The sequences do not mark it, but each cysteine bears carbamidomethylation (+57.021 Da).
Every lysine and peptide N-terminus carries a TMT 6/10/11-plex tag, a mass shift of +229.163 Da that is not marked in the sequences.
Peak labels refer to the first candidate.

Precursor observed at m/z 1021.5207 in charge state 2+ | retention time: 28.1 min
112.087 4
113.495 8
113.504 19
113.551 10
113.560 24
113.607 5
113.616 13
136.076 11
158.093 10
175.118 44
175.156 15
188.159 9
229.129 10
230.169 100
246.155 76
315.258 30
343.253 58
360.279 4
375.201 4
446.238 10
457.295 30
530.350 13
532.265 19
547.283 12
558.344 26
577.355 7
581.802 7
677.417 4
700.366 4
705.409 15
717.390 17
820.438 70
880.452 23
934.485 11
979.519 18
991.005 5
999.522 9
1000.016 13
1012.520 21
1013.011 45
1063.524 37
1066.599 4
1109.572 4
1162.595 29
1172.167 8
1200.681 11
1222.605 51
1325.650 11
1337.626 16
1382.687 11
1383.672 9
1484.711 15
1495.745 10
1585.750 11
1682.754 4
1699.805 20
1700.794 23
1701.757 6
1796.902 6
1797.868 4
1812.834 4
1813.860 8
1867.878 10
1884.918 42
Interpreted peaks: 175.118 y1 +R, 246.155 y2 +A, 375.201 y3 +E, 446.238 y4 +A, 547.283 y5 +T, 717.390 y7 +GL, 880.452 y8 +Y, 979.519 y9 +V, 1222.605 y11 +NE, 1337.626 y12 +D, 1484.711 y13 +F, 1585.750 y14 +T, 1699.805 y15 +N, 343.253 b1 +L, 457.295 b2 +N, 558.344 b3 +T, 705.409 b4 +F, 820.438 b5 +D, 934.485 b6 +N, 1063.524 b7 +E, 1162.595 b8 +V, 1325.650 b9 +Y, 1382.687 b10 +G, 1495.745 b11 +L, 1796.902 b14 +TAE, 158.093 y1-NH3, 229.129 y2-NH3, 700.366 y7-NH3, 1682.754 y15-NH3, 315.258 a1, 530.350 a3, 677.417 a4, 1012.520 p-H2O++, 1013.011 p-NH3++, 112.087 imm. R-NH3, 136.076 imm. Y, 230.169 intact tag
Putative IDs:
  LNTFDNEVYGLTAEAR: 99%
Formula: C87[13C]4H141N22[15N]O30
Monoisotopic mass: 2041.0319 Da
Mass error: -2.5 ppm
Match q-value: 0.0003
Protein: TonB-dependent hemoglobin/transferrin/lactoferrin family receptor (D0Y83_06255, A0A5P6NFB9)
Protein positions: 346-361
Observed mass: 2041.027 Da
Order not shown by the fragments: none

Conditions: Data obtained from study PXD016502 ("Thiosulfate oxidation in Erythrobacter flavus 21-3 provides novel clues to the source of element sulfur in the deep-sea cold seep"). Sample from Qipengyuania flava. Experimental condition: strain: 21-3; genome: CP032228; material: cells; genotype: wild type; medium: 2216E marine broth in artificial seawater. The proteins had been digested by trypsin. Fragmentation was carried out by HCD, with Q Exactive Plus as the instrument.